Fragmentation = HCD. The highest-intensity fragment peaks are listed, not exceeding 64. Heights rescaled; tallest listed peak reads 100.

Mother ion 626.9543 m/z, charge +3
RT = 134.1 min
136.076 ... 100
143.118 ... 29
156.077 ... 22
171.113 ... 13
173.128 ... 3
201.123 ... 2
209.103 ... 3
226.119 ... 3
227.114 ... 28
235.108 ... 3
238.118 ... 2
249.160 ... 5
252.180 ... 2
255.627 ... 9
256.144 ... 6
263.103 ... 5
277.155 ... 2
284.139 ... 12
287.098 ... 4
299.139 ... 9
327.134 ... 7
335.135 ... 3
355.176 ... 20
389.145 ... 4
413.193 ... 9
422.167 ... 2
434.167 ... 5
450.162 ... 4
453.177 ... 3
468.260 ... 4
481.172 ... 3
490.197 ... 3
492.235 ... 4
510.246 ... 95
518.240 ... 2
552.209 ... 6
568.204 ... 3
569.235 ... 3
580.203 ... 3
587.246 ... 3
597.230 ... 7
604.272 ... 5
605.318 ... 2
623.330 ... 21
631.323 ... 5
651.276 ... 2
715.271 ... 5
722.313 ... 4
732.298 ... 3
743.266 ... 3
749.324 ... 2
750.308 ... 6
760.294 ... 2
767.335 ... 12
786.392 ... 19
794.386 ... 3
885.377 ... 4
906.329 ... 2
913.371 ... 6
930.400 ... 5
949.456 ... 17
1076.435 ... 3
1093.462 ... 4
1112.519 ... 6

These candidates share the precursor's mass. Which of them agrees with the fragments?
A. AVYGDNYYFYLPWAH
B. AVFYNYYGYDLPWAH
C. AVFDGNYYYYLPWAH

Final answer: C, AVFDGNYYYYLPWAH.

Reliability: firm, 99%
Assigned peaks:
* 156.077 = y1
* 227.114 = y2
* 413.193 = y3
* 510.246 = y4
* 255.627 = y4++
* 623.330 = y5
* 786.392 = y6
* 949.456 = y7
* 1112.519 = y8
* 171.113 = b2
* 604.272 = b6
* 767.335 = b7
* 930.400 = b8
* 1093.462 = b9
* 209.103 = y2-H2O
* 492.235 = y4-H2O
* 587.246 = b6-NH3
* 749.324 = b7-H2O
* 750.308 = b7-NH3
* 913.371 = b8-NH3
* 1076.435 = b9-NH3
* 143.118 = a2
* 235.108 = FD-CO internal
* 249.160 = YL-CO internal
* 256.144 = PW-CO internal
* 263.103 = FD internal
* 277.155 = YL internal
* 284.139 = PW internal
* 287.098 = DGN internal
* 299.139 = YY-CO internal
* 327.134 = YY internal
* 335.135 = GNY internal
* 355.176 = PWA internal
* 434.167 = FDGN internal
* 450.162 = DGNY internal
* 468.260 = LPWA internal
* 490.197 = YYY internal
* 136.076 = immonium Y